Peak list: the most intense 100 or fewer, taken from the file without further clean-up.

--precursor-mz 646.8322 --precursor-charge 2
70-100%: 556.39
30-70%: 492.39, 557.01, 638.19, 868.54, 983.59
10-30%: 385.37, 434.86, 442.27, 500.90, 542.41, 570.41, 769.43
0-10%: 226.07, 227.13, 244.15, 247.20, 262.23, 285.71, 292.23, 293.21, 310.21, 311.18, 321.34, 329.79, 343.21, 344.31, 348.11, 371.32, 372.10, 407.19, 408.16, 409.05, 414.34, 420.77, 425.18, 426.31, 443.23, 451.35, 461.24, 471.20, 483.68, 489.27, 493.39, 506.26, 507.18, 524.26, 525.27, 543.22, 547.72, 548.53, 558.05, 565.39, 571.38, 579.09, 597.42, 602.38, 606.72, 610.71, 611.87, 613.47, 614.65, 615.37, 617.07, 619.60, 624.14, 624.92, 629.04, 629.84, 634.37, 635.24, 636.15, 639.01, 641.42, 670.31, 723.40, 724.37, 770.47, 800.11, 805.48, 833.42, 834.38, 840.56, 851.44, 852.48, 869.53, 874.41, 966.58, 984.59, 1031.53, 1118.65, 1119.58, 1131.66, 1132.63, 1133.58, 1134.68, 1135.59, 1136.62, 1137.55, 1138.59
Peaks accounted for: 310.21 [y2 +QY]; 425.18 [y3 +D]; 524.26 [y4 +V]; 723.40 [y6 +AQ]; 442.27 [b1 +[+304.2071]-H]; 570.41 [b2 +Q]; 641.42 [b3 +A]; 769.43 [b4 +Q]; 385.37 [b4++]; 868.54 [b5 +V]; 434.86 [b5++]; 983.59 [b6 +D]; 492.39 [b6++]; 556.39 [b7++ +Q]; 292.23 [y2-H2O]; 408.16 [y3-NH3]; 634.37 [y5-H2O]; 414.34 [a1]; 542.41 [a2]; 613.47 [a3]; 638.19 [p-H2O++]; 409.05 [y3-NH3 M+1]; 426.31 [y3 M+1]; 443.23 [b1 M+1]; 525.27 [y4 M+1]; 571.38 [b2 M+1]; 635.24 [y5-H2O M+1]; 724.37 [y6 M+1]; 770.47 [b4 M+1]; 869.53 [b5 M+1]; 984.59 [b6 M+1]
Peptide candidates: {"[+304.2071]-HQAQVDQY": "very high"}
Modified residues: a TMTpro tag on the N-terminus
Formula: C50[13C]7H86N14[15N]2O18
Precursor mass error: +1.3 ppm
Backbone bonds with an ion: 7 of 7
Species: Rattus norvegicus
Residues whose order the peaks leave open: none

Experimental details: Origin (species): Rattus norvegicus. The sample: material: neurointermediate lobe of pituitary; strain: Sprague Dawley; fraction: 10. Cleavage enzyme: trypsin. The measurements used Orbitrap Fusion Lumos as the mass spectrometer and CID for fragmentation. Fragment tolerance: 0.5 m/z.